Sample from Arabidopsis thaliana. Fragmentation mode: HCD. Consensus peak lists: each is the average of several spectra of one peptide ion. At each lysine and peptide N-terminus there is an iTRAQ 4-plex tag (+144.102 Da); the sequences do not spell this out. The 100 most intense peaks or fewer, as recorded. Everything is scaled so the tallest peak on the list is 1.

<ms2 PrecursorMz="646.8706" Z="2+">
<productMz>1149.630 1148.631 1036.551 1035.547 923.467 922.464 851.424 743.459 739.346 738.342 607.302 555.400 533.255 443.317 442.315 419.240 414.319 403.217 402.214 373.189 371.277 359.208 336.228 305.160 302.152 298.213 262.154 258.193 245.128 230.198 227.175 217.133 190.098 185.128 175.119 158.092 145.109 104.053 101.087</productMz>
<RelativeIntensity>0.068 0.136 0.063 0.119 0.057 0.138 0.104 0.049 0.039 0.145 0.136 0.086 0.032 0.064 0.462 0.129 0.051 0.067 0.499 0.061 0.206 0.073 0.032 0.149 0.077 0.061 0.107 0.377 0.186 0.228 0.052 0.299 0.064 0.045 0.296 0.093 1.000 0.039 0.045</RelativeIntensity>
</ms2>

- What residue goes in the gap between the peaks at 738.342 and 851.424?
  The difference is 113.082, which corresponds to leucine or isoleucine (L/I), residue mass 113.084.

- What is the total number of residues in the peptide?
  Its length is 10 residues.

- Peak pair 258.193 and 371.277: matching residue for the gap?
  It works out to 113.084, which fits leucine or isoleucine (L/I) (residue mass 113.084).

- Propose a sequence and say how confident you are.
  LLALMGMPFR, near certain, 99%

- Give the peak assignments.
  175.119: y1, 419.240: y3, 607.302: y5, 738.342: y6, 851.424: y7, 922.464: y8, 1035.547: y9, 258.193: b1, 371.277: b2, 442.315: b3, 555.400: b4, 743.459: b6, 158.092: y1-NH3, 305.160: y2-NH3, 402.214: y3-NH3, 533.255: y4-NH3, 230.198: a1, 414.319: a3, 185.128: LA internal, 217.133: LM-CO internal, 245.128: LM internal, 298.213: LAL internal, 302.152: LMG internal, 373.189: ALMG internal, 104.053: M immonium, 145.109: whole tag, 403.217: y3-NH3 isotope, 443.317: b3 isotope, 739.346: y6 isotope, 923.467: y8 isotope, 1036.551: y9 isotope

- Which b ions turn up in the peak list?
  b1, b2, b3, b4 and b6.

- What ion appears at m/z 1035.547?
  That peak, m/z 1035.547, is y9: the last 9 residues (LALMGMPFR), charge 1+.

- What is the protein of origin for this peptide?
  Large ribosomal subunit protein uL5c (RPL5, O04603), residues 224 to 233.